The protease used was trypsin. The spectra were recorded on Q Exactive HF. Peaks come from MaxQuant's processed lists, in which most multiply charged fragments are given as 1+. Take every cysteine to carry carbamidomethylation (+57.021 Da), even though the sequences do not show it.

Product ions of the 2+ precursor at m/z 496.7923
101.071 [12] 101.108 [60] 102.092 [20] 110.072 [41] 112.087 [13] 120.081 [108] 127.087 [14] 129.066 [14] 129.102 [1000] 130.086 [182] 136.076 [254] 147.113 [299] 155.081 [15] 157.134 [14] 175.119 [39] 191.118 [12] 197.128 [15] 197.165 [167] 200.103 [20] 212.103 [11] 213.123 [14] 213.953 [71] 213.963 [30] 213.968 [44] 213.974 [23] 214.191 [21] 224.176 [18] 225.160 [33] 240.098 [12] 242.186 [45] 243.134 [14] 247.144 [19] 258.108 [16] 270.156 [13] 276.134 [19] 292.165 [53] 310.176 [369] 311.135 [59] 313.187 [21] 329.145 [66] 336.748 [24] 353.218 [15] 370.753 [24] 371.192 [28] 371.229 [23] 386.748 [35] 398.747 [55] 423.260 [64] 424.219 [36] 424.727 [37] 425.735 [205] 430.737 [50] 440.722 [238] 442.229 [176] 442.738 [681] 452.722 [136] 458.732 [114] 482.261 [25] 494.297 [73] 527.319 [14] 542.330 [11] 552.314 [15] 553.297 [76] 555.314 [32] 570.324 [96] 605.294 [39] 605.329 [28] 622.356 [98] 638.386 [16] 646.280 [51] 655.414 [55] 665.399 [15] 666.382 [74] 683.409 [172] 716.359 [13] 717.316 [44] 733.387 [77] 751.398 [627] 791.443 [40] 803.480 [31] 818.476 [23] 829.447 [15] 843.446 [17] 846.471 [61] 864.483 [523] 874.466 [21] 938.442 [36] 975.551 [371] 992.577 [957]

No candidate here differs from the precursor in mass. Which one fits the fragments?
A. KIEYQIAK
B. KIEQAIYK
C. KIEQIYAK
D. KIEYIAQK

KIEQAIYK, candidate B. The number of matched b and y ions is 7 for A, 12 for B, 8 for C and 7 for D.

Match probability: 99%
Assigned peaks:
147.113 → y1
310.176 → y2
423.260 → y3
494.297 → y4
622.356 → y5
751.398 → y6
864.483 → y7
242.186 → b2
371.229 → b3
570.324 → b5
683.409 → b6
846.471 → b7
129.102 → y1-H2O
130.086 → y1-NH3
292.165 → y2-H2O
605.329 → y5-NH3
733.387 → y6-H2O
224.176 → b2-H2O
225.160 → b2-NH3
353.218 → b3-H2O
482.261 → b4-NH3
552.314 → b5-H2O
553.297 → b5-NH3
665.399 → b6-H2O
666.382 → b6-NH3
829.447 → b7-NH3
101.108 → a1
214.191 → a2
542.330 → a5
655.414 → a6
818.476 → a7
992.577 → precursor
311.135 → internal EQA-H2O
313.187 → internal QAI
329.145 → internal EQA
371.192 → internal IEQ
442.229 → internal IEQA
101.071 → Q immonium
136.076 → Y immonium